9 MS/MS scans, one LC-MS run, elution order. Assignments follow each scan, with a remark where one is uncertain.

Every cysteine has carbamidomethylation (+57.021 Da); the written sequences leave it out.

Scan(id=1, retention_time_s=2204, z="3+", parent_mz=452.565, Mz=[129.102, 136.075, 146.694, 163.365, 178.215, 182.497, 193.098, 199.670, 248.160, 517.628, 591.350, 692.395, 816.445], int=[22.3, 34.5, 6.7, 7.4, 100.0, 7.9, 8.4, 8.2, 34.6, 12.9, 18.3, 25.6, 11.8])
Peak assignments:
y2 +TK: 248.16
y4 +TK(gg): 591.35
y5 +T: 692.40
y1-H2O: 129.10
imm. Y: 136.08
Top candidate: ESVQGYTTK(gg)TK (90%)
Modified residues: a diglycine remnant of ubiquitin on K9
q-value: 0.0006
Residues whose order the peaks leave open: E1-Y6, T8-K9, T10-K11

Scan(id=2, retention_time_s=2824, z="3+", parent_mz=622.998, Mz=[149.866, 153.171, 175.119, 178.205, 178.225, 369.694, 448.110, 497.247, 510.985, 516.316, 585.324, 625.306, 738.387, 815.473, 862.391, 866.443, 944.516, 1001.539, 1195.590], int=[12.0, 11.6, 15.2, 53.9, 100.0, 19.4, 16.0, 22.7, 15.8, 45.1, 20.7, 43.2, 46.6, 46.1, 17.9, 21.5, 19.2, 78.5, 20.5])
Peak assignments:
y1 +R: 175.12
y4 +IID: 516.32
y6 +GK(gg): 815.47
y7 +E: 944.52
y8 +G: 1001.54
b4: 497.25
b5 +Q: 625.31
b6 +L: 738.39
b7 +Q: 866.44
Top candidate: RPDQQLQGEGK(gg)IIDR (99%)
Modified residues: a diglycine remnant of ubiquitin on K11
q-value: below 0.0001
Residues whose order the peaks leave open: R1-Q4, G10-K11, I12-D14

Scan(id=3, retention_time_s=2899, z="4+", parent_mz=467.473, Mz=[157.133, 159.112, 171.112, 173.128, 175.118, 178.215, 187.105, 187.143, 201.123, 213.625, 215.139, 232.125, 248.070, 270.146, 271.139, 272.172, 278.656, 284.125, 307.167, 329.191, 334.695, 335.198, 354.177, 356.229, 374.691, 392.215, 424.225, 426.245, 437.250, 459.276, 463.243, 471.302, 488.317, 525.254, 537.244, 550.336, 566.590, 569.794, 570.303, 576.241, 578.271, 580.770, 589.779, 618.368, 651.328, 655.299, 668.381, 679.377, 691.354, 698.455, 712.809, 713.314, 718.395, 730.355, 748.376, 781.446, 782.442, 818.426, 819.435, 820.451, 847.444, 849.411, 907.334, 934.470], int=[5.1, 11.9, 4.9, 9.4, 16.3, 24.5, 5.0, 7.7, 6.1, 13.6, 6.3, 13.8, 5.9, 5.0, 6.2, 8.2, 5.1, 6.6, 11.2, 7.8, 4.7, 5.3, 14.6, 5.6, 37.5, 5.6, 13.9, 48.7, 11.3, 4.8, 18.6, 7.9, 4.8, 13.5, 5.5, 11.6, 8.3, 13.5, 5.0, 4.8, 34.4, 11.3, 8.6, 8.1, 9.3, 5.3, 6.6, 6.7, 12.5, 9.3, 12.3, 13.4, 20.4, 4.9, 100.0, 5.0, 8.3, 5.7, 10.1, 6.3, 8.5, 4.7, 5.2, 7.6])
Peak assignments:
y1 +R: 175.12
y3 +CK: 463.24
y3(2+): 232.13
y4 +D: 578.27
y5 +L: 691.35
y6 +G: 748.38
y6(2+): 374.69
y7 +V: 847.44
y7(2+): 424.23
y8 +S: 934.47
y9(2+) +D: 525.25
y10(2+) +E: 589.78
y11(2+) +M: 655.30
y12(2+) +D: 712.81
b2 +IS: 201.12
y10-H2O(2+): 580.77
a2: 173.13
int. SV-CO: 159.11
int. GL: 171.11
int. SV: 187.11
int. SK(gg)DM: 576.24
y12(2+) M+1: 713.31
Top candidate: ISK(gg)DMEDSVGLDCKR (99%)
Modified residues: a diglycine remnant of ubiquitin on K3
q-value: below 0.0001
Residues whose order the peaks leave open: I1-S2, C13-K14

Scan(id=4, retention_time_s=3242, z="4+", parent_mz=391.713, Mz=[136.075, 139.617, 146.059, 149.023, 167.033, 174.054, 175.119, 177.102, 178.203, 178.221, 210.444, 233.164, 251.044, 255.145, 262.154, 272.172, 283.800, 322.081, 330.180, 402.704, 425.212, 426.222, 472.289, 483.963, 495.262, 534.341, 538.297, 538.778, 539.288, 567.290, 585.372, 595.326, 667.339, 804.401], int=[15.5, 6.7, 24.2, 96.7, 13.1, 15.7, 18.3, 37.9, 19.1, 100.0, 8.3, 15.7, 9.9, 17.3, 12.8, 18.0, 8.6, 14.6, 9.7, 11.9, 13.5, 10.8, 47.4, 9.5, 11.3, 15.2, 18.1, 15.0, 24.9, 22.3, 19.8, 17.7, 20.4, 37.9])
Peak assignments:
y1 +R: 175.12
y2 +S: 262.15
y3 +Y: 425.21
y4 +L: 538.30
y5 +E: 667.34
y6 +H: 804.40
y6(2+): 402.70
y8(2+) +SK(gg): 567.29
imm. Y: 136.08
Top candidate: LGFISK(gg)HELYSR (99%)
Modified residues: a diglycine remnant of ubiquitin on K6
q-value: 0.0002
Residues whose order the peaks leave open: L1-I4, S5-K6

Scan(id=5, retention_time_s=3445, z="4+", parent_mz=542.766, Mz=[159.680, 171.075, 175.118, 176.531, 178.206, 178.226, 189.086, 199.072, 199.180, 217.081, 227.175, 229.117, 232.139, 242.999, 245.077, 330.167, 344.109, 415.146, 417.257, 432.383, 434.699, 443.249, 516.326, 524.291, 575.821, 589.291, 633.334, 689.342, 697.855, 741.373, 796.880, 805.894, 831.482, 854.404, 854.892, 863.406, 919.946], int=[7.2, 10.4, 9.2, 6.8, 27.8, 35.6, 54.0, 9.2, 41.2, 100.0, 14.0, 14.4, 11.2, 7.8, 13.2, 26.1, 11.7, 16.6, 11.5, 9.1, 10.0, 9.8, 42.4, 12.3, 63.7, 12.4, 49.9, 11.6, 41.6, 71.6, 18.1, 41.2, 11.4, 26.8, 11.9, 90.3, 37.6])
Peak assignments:
y1 +R: 175.12
y2 +K(gg): 417.26
y3 +V: 516.33
y8(2+): 575.82
y9(2+) +D: 633.33
y10(2+) +E: 697.86
y11(2+) +S: 741.37
y12(2+) +E: 805.89
y13(2+) +D: 863.41
y14(2+) +L: 919.95
b2 +SE: 217.08
b3 +I: 330.17
b4 +L: 443.25
y10-NH3(2+): 689.34
y12-H2O(2+): 796.88
y13-H2O(2+): 854.40
y13-NH3(2+): 854.89
b2-H2O: 199.07
a2: 189.09
int. IL-CO: 199.18
int. IL: 227.18
int. LD: 229.12
int. DE: 245.08
Top candidate: SEILDESEDYRDTVVK(gg)R (99%)
Modified residues: a diglycine remnant of ubiquitin on K16
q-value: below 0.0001
Residues whose order the peaks leave open: S1-E2, Y10-V14

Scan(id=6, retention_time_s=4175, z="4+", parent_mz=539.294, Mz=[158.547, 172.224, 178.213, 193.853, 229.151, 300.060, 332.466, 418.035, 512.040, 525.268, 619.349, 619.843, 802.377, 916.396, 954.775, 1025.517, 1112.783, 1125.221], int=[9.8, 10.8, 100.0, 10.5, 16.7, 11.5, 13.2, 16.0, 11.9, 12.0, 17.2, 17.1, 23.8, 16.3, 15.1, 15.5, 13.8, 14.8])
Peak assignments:
y7: 1025.52
y9(2+) +VL: 619.35
Top candidate: IQAAEYGLAVLEEK(gg)HQLK (40%) or IQAAEYGLAVLEEKHQLK(gg) (15%)
The peaks do not settle the modification site.

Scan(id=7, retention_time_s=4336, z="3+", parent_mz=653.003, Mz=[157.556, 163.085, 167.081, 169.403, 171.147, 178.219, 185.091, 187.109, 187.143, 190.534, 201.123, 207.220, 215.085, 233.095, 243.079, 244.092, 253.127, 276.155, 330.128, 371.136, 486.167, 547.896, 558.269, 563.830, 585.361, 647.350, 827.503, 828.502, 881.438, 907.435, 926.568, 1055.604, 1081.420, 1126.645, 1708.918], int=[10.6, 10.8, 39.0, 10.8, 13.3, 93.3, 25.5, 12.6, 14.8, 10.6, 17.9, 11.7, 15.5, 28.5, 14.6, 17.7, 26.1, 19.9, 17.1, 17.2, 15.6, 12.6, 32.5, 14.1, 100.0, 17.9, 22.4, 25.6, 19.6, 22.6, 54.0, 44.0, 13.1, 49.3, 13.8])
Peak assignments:
y2 +EK: 276.16
y5 +PLV: 585.36
y6 +K(gg): 827.50
y7 +V: 926.57
y8 +E: 1055.60
y9 +A: 1126.65
y9(2+): 563.83
b2-H2O: 243.08
b3-H2O: 371.14
b4-H2O: 486.17
a2: 233.10
int. QD: 244.09
int. DVD: 330.13
Top candidate: EMQDVDLAEVK(gg)PLVEK (90%)
Modified residues: a diglycine remnant of ubiquitin on K11
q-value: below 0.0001
Residues whose order the peaks leave open: E1-L7, P12-V14, E15-K16

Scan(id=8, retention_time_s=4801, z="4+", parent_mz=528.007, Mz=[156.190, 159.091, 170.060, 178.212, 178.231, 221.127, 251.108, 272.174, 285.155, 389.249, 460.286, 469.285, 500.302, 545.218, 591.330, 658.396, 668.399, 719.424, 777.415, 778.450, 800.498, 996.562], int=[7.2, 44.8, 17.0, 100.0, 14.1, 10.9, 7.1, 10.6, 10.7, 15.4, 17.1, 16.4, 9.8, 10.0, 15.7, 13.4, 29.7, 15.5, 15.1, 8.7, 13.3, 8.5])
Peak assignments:
y2 +K(gg)K: 389.25
y3 +A: 460.29
y4 +M: 591.33
y5 +W: 777.42
a2: 272.17
imm. W: 159.09
Top candidate: WLDM(ox)LNNWDKWMAK(gg)K (85%)
Modified residues: oxidation on M4 and a diglycine remnant of ubiquitin on K14
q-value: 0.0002
Residues whose order the peaks leave open: W1-K10, K14-K15

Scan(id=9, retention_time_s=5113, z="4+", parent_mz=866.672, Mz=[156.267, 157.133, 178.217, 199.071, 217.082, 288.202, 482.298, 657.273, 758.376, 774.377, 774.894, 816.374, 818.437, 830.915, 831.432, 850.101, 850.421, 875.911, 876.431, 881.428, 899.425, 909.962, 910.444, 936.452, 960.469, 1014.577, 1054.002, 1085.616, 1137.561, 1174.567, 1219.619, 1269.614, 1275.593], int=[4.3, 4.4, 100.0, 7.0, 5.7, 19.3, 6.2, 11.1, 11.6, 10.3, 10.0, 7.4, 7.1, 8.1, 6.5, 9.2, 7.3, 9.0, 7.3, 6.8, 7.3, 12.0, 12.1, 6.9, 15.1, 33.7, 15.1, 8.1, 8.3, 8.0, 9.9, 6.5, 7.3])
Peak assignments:
y2 +IR: 288.20
y13(2+): 774.38
y14(2+) +I: 830.92
y15(2+) +T: 881.43
y16(2+) +G: 909.96
y17(2+) +T: 960.47
y23(3+): 936.45
b6: 657.27
b21(2+): 1219.62
b22-NH3(2+): 1275.59
Top candidate: (pyro)-QLSSEELEQFQK(gg)TGTIVVEGHELHDEDIR (90%)
Modified residues: cyclisation to pyroglutamate on the N-terminus and a diglycine remnant of ubiquitin on K12
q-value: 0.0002
Residues whose order the peaks leave open: Q1-E6, L7-K12, V17-H21, E22-D27, I28-R29

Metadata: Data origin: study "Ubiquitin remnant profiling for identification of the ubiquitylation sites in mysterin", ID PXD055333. The biological source of the sample is Homo sapiens. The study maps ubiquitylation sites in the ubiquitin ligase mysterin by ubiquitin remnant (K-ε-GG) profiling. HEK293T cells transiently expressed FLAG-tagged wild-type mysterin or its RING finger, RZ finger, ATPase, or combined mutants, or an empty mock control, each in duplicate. Recorded for this sample: strain: HEK293T; material: cells; genotype: mysterin ATPase mutant (K2426A/K2775A) overexpression; extract: K-ε-GG ubiquitin remnant peptide enrichment. The digesting enzyme was trypsin. Fragmentation was carried out by HCD, with Orbitrap Fusion Lumos as the instrument.